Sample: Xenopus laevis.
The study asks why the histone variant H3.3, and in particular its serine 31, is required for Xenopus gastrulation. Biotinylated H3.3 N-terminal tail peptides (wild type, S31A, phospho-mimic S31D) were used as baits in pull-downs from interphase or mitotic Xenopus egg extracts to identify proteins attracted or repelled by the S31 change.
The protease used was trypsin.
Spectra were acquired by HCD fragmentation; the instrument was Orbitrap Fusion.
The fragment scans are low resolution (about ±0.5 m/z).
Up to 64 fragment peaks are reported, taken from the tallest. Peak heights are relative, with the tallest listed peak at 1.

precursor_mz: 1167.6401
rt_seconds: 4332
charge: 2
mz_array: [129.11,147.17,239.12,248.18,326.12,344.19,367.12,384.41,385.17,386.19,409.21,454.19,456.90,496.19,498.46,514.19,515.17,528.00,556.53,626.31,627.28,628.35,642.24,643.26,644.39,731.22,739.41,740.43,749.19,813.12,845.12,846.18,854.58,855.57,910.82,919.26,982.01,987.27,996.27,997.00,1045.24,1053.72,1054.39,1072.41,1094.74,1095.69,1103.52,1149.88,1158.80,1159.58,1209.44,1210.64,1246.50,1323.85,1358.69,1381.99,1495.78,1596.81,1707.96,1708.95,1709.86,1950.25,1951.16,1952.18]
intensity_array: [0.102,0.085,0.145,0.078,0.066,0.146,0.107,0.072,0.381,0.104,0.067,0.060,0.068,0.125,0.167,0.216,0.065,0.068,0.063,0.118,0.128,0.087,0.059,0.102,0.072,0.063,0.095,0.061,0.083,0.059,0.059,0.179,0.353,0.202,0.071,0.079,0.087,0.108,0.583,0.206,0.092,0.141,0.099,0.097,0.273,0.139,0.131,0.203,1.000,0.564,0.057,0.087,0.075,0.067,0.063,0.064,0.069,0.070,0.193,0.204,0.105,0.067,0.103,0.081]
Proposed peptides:
#1 EVDIGIPDSTGRLEILQIHTK	near certain, 99%
Elemental formula: C102H172N28O34
Calculated monoisotopic mass: 2333.2591 Da
Explained intensity: 56%
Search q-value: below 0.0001
Stretches of unproven order: I4-G5, P7-D8, S9-R12, L13-I15
Peak assignments: 147.17 -> y1, 248.18 -> y2, 385.17 -> y3, 498.46 -> y4, 626.31 -> y5, 739.41 -> y6, 1094.74 -> y9, 1495.78 -> y13, 1707.96 -> y15, 854.58 -> y15^2, 996.27 -> y18^2, 1053.72 -> y19^2, 1103.52 -> y20^2, 344.19 -> b3, 514.19 -> b5, 627.28 -> b6, 919.26 -> b17^2, 1950.25 -> b18, 129.11 -> y1-H2O, 367.12 -> y3-H2O, 987.27 -> y18-H2O^2, 326.12 -> b3-H2O, 496.19 -> b5-H2O, 1158.80 -> prec-H2O^2, 386.19 -> y3 M+1, 515.17 -> b5 M+1, 1095.69 -> y9 M+1